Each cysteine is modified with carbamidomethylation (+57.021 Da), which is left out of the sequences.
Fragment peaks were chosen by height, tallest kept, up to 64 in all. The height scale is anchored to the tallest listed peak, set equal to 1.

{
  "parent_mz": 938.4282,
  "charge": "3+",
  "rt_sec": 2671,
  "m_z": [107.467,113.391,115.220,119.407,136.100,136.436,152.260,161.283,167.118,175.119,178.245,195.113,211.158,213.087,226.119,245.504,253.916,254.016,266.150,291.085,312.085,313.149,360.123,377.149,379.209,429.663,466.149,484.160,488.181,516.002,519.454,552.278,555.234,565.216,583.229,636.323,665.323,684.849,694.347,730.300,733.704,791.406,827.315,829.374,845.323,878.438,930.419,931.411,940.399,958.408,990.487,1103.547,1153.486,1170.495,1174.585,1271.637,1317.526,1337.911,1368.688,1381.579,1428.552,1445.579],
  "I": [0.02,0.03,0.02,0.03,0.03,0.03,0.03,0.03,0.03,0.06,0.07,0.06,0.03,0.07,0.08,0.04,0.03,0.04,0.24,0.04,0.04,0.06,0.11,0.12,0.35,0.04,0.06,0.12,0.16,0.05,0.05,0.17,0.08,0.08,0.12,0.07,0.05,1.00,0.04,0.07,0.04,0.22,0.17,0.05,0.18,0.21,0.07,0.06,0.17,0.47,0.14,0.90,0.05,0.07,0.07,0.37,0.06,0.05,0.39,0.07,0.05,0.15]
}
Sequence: ECGHVFDLPDM[Oxidation]QPPAPQSPSIDGFR
Assignment confidence: almost certain, 99%
Other contenders: -
Chemical formula: C122H181N33O40S2
Calculated mass: 2812.2585 Da
Precursor mass error: +1.5 ppm
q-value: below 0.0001
Order taken from the database: E1-H4, P9-D10, P16-Q17, S20-D22, G23-F24
Explained peaks:
internal PP-CO: 167.118
y1: 175.119
internal PP: 195.113
internal PD: 213.087
internal QP: 226.119
internal PPA: 266.150
internal PQS: 313.149
internal PDM[Oxidation]: 360.123
y3: 379.209
b4-H2O: 466.149
b4: 484.160
internal PDM[Oxidation]Q: 488.181
y10++: 552.278
a5: 555.234
b5-H2O: 565.216
b5: 583.229
y12++: 636.323
y13++: 684.849
y6: 694.347
b6: 730.300
y7: 791.406
b7-H2O: 827.315
b7: 845.323
y8: 878.438
a8: 930.419
b8-H2O: 940.399
b8: 958.408
y10: 1103.547
b10: 1170.495
y11: 1174.585
y12: 1271.637
b11: 1317.526
y13: 1368.688
b12-CH4SO: 1381.579
b12-NH3: 1428.552
b12: 1445.579

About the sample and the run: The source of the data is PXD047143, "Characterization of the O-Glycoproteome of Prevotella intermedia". Sample source (organism): Prevotella intermedia ATCC 25611 = DSM 20706. The sample: strain: ATCC 25611. Proteins were digested with trypsin. MS instrument: Orbitrap Fusion Lumos.